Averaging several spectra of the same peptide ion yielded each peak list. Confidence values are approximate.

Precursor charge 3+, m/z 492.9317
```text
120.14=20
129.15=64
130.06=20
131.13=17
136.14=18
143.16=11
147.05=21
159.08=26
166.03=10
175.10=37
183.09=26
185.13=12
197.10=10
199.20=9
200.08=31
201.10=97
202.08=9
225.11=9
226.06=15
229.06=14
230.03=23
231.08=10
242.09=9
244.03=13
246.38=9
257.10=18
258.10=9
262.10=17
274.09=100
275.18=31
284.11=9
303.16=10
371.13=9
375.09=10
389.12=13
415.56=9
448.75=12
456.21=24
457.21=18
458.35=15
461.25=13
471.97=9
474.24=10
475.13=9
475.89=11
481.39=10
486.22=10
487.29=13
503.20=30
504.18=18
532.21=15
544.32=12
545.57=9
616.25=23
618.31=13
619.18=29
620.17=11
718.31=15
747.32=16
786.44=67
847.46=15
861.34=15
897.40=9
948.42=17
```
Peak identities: 175.10 [y1], 274.09 [y2], 389.12 [y3], 504.18 [y4], 619.18 [y5], 747.32 [y6], 861.34 [y7], 618.31 [y10++], 242.09 [b2], 503.20 [b4], 616.25 [b5], 257.10 [y2-NH3], 225.11 [b2-NH3], 371.13 [b3-H2O or y3-H2O], 486.22 [b4-NH3 or y4-H2O], 120.14 [Imm-F], 620.17 [y5 M+1]
Call: KLFNLNKDDDVR
Match probability: 99%
Molecular formula: C64H105N19O21 | Theoretical neutral mass: 1475.7732 Da | Intensity explained: 31% | Stretches of unproven order: K1-L2, F3-N4

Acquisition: Sample: Zea mays. Peptides were fragmented with HCD. Fragment m/z values are accurate only to about 0.5.